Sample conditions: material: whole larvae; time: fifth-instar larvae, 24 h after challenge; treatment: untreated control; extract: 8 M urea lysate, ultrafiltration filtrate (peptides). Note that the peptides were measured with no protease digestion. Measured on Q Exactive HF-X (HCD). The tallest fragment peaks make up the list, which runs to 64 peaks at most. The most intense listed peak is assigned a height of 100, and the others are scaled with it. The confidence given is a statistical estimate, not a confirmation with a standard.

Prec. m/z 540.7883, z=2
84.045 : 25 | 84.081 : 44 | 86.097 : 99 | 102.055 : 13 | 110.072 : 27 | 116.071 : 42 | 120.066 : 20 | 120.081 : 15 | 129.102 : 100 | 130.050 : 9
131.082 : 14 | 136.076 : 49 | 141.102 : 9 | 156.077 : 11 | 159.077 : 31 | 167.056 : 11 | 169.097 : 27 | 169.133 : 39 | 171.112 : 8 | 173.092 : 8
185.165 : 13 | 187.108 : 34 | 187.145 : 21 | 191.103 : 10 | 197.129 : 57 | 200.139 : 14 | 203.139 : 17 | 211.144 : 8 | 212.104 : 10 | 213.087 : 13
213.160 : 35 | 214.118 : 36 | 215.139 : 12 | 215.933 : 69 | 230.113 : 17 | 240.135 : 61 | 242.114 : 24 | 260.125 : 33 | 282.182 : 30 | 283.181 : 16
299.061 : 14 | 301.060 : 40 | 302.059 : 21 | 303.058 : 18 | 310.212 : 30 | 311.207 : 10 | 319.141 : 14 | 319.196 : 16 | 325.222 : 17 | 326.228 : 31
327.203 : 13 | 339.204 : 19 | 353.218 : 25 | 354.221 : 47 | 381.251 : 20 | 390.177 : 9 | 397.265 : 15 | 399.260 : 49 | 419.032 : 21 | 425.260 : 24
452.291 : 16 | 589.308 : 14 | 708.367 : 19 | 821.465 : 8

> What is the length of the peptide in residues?
The peptide has 11 residues.

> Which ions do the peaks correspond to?
| m/z | ion |
|---|---|
| 120.066 | y1+ +T |
| 191.103 | y2+ +A |
| 319.196 | y3+ +K |
| 708.367 | y7+ |
| 159.077 | b2+ +TG |
| 260.125 | b3+ +T |
| 102.055 | y1-H2O+ |
| 173.092 | y2-H2O+ |
| 242.114 | b3-H2O+ |
| 131.082 | a2+ |
| 84.081 | immonium K-NH3 |
| 86.097 | immonium L/I |
| 120.081 | immonium F |

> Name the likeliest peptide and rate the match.
TGTLGNFAKAT
Probability correct: 99%

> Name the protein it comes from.
Small ribosomal subunit protein uS5 (HERILL_LOCUS12971, A0A7R8V1P3), residues 215 to 225.

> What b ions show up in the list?
b2 and b3.

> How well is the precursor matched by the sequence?
That is an error of +0.9 ppm, since the calculated m/z is 540.7878.